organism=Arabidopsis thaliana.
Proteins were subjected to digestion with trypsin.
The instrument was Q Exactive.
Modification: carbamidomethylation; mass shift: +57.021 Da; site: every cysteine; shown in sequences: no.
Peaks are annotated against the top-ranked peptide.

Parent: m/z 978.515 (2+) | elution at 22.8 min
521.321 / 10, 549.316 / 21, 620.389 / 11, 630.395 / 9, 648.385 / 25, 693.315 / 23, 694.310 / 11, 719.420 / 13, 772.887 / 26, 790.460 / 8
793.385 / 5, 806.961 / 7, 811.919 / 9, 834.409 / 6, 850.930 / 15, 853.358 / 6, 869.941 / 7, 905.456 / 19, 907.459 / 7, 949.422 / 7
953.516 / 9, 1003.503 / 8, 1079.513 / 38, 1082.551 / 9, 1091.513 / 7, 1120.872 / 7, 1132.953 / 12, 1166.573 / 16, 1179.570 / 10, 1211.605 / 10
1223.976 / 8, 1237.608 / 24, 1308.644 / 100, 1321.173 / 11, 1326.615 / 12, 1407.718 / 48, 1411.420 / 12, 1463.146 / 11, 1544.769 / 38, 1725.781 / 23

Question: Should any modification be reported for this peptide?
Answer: No reportable modification.

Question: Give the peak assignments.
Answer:
630.395: y7
1003.503: y10
1166.573: y11
1237.608: y12
1308.644: y13
1407.718: y14
1544.769: y15
772.887: y15^2+
850.930: y17^2+
907.459: y18^2+
549.316: b6
648.385: b7
719.420: b8
790.460: b9
953.516: b10
1082.551: b11
1211.605: b12
1326.615: b13
834.409: b17^2+
869.941: b18^2+
905.456: b19^2+
521.321: a6
620.389: a7

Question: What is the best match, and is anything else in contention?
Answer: AALGVHVAAYEEDKAAAAAK (0.99)

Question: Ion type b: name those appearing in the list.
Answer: b6, b7, b8, b9, b10, b11, b12, b13, b17, b18 and b19.

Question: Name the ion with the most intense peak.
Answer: The ion y13 gives the peak at m/z 1308.644; it corresponds to the last 13 residues (AAYEEDKAAAAAK), charge 1+.

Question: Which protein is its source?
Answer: Asparagine synthetase [glutamine-hydrolyzing] 2 (ASN2, Q9LV77), residues 545 to 564 (other genes whose proteins hold it: 1).